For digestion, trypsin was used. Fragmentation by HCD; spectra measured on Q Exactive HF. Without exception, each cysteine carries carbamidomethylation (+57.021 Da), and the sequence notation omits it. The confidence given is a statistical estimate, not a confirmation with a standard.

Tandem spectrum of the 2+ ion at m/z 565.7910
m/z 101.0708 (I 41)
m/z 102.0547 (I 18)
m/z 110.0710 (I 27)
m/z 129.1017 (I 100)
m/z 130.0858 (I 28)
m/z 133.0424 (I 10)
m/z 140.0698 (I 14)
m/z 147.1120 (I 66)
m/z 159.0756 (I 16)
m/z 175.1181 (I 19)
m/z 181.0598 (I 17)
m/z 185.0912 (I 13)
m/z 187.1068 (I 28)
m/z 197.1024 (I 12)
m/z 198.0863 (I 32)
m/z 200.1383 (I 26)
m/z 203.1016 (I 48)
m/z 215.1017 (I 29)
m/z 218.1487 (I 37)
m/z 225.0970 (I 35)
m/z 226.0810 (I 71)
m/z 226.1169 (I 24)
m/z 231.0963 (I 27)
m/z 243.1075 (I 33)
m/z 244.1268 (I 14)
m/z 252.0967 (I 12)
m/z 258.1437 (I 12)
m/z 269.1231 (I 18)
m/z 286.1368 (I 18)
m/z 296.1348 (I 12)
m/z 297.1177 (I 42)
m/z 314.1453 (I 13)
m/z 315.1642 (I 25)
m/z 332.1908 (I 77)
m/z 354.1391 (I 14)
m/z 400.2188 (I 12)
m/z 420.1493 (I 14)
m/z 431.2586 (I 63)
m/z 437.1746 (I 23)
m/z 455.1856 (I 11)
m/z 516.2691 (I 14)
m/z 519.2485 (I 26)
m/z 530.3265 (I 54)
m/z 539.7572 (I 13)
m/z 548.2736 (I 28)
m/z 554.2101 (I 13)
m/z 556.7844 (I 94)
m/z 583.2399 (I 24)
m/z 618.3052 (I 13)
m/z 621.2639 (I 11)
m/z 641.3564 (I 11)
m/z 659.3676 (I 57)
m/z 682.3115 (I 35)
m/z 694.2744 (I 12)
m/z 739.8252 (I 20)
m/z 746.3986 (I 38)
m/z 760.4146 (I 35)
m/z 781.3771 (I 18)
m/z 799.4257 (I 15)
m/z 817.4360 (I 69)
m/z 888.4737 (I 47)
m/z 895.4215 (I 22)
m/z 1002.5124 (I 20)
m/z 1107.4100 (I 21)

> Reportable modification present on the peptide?
No, none to report.

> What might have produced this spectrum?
{"QNAGTEVVNAK": "99%"}

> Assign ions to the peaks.
101.0708 is a1, 102.0547 is immonium E, 129.1017 is y1-18, 130.0858 is y1-17, 147.1120 is y1, 159.0756 is internal GT, 200.1383 is y2-18, 203.1016 is internal TE-28, 218.1487 is y2, 225.0970 is b2-18, 226.0810 is b2-17, 231.0963 is internal TE, 243.1075 is b2, 296.1348 is b3-18, 297.1177 is b3-17, 314.1453 is b3, 315.1642 is y3-17, 332.1908 is y3, 354.1391 is b4-17, 400.2188 is y8-18^2, 431.2586 is y4, 455.1856 is b5-17, 530.3265 is y5, 556.7844 is p-18^2, 583.2399 is b6-18, 641.3564 is y6-18, 659.3676 is y6, 682.3115 is b7-18, 760.4146 is y7, 781.3771 is b8-18, 799.4257 is y8-18, 817.4360 is y8, 888.4737 is y9, 895.4215 is b9-18, 1002.5124 is y10

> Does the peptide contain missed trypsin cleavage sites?
No, none.

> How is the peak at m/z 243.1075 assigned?
m/z 243.1075 is b2: the first 2 residues (QN), charge 1+.

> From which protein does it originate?
Malate dehydrogenase (LOC116287870, A0A6P8H4G2, Actinia tenebrosa), residues 236 to 246.

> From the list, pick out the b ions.
b2 and b3.